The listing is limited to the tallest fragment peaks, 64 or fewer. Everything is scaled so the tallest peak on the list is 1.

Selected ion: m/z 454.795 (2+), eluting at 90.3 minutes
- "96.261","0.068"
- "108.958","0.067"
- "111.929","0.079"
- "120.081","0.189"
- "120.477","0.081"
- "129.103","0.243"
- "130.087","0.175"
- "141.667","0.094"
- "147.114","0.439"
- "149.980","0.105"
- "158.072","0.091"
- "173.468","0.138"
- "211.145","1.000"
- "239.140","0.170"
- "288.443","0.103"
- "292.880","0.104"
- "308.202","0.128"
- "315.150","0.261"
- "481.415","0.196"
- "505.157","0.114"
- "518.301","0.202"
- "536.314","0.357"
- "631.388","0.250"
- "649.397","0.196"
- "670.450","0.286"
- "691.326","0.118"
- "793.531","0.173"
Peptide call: unknown

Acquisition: The specimen is from Mus musculus. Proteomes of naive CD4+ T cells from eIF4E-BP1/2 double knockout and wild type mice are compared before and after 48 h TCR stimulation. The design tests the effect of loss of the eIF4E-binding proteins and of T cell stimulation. The sample: material: CD4+ T cells. Digestion was done with trypsin. These spectra were measured on Orbitrap Fusion.